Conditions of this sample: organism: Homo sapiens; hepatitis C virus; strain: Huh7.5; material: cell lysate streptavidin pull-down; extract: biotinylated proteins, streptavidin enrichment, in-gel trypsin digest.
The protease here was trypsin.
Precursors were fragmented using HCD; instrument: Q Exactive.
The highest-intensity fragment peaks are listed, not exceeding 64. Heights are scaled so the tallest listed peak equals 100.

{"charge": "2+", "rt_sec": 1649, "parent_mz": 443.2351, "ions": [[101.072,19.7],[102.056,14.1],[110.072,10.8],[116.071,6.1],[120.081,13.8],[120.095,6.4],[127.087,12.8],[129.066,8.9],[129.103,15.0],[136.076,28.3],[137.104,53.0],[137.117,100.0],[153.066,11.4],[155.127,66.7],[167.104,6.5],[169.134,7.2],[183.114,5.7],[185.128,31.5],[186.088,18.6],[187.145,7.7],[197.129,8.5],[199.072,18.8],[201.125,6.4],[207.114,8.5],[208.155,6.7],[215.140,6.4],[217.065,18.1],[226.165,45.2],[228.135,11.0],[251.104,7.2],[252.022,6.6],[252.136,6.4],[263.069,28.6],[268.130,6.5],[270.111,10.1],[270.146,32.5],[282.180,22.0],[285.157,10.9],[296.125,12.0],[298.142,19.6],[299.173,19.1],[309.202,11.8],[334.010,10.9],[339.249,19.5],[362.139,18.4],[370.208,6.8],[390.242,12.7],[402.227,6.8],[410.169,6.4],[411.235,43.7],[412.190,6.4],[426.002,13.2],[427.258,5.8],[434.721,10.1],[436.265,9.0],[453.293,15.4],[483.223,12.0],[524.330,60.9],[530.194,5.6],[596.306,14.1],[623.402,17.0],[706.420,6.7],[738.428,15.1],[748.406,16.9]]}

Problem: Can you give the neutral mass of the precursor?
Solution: 884.456 Da, obtained as 2 × (m/z − 1.00728).

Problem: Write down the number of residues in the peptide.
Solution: Its length is 8 residues.

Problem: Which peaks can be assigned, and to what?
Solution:
y1-H2O: 137.117
y1: 155.127
y5: 524.330
y2: 226.165
parent-CH4SO++: 411.235
b2: 263.069
b3-CH4SO: 298.142
y3: 339.249
int ANL: 299.173
b2-CH4SO: 199.072
b3: 362.139
y6: 623.402
y4: 453.293
y7: 738.428
b6-CH4SO: 596.306
b5-CH4SO: 483.223
int VAN: 285.157
parent-NH3++: 434.721
y4-NH3: 436.265
int ANLA: 370.208
y2-H2O: 208.155
b5-NH3: 530.194

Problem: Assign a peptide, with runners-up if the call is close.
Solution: M(ox)DVANLAK(+8), 0.99

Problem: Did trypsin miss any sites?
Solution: No, none.

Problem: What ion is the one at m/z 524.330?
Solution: Identity of m/z 524.330: y5 - the last 5 residues (ANLAK), charge 1+.

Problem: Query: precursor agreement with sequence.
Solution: The theoretical value, m/z 443.2331, yields a relative error of +4.4 ppm.

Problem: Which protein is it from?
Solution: Rac GTPase-activating protein 1 (RACGAP1, Q9H0H5, Homo sapiens), residues 491 to 498.